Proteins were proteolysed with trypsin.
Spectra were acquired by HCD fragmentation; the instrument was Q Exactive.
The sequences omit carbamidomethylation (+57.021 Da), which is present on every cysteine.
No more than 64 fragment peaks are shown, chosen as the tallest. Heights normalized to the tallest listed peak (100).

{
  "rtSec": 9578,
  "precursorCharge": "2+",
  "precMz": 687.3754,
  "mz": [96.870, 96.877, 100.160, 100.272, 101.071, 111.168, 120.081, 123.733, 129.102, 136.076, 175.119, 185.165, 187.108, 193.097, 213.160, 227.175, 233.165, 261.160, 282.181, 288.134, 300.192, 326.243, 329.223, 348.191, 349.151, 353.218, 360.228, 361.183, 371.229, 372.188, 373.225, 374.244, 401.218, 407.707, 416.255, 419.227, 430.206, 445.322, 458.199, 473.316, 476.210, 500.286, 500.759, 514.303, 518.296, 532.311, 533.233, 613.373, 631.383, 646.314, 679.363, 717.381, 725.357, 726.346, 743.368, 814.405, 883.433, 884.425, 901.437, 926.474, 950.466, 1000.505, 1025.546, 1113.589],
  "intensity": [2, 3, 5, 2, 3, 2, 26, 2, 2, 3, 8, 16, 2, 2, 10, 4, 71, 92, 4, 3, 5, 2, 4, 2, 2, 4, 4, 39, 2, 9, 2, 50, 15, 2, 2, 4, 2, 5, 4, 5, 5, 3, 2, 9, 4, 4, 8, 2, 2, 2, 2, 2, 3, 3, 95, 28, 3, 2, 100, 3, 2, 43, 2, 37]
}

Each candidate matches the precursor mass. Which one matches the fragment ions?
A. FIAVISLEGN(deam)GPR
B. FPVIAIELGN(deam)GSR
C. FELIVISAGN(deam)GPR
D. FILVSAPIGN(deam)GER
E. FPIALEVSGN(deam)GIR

D fits best. Matches (b and y ions) = 6 for A, 1 for B, 1 for C, 17 for D and 1 for E.

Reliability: 99%
Fragment annotation:
120.081 → immonium F
175.119 → y1
185.165 → internal LV-CO
187.108 → internal VS
213.160 → internal LV
227.175 → internal IL
233.165 → a2
261.160 → b2
282.181 → internal API
300.192 → internal LVS
326.243 → internal ILV
361.183 → y3
371.229 → internal LVSA
372.188 → y7++
374.244 → b3
407.707 → y8++
458.199 → y4-H2O
473.316 → b4
476.210 → y4
500.759 → y10++
533.233 → y5
613.373 → b6-H2O
631.383 → b6
646.314 → y6
725.357 → y7-H2O
726.346 → y7-NH3
743.368 → y7
814.405 → y8
883.433 → y9-H2O
901.437 → y9
1000.505 → y10
1113.589 → y11